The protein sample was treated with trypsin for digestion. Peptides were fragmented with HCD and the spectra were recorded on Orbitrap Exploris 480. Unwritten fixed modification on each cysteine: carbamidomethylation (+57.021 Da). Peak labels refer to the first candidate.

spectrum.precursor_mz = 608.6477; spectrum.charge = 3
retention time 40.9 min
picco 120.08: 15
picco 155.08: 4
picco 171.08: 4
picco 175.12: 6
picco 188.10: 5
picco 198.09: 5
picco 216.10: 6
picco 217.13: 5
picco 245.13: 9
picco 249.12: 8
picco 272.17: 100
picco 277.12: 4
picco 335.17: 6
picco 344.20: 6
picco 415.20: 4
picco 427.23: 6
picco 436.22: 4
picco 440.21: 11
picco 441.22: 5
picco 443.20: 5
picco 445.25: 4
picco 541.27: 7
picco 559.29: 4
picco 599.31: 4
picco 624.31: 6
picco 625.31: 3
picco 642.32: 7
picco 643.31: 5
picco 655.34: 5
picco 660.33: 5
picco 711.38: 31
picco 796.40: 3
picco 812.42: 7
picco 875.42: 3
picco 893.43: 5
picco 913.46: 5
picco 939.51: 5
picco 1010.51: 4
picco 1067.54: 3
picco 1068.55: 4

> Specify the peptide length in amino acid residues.
Peptide length = 17 residues.

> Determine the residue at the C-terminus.
R, that is, arginine.

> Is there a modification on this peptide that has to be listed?
None to report.

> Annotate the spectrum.
ion	m/z
y1 +R	175.12
y2 +P	272.17
y6	711.38
y7 +T	812.42
y8 +T	913.46
y9 +P	1010.51
y10 +G	1067.54
b2 +QS	216.10
b5 +PFV	559.29
b6 +T	660.33
y12-H2O²⁺	624.31
b2-H2O	198.09
b4-NH3	443.20
b5-H2O	541.27
b6-H2O	642.32
b6-NH3	643.31
b8-H2O	796.40
a2	188.10
internal PG	155.08
internal PF-CO	217.13
internal PF	245.13
internal PFV	344.20
internal PLND	440.21
internal PFVT	445.25
internal PFVTPG	599.31
immonium F	120.08

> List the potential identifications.
#1 QSPFVTPGPTTPLNDPR (almost certain)

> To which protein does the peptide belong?
Uncharacterized protein ZK688.5 (ZK688.5, P34675), residues 1053 to 1069; number of other genes with the same peptide: 1.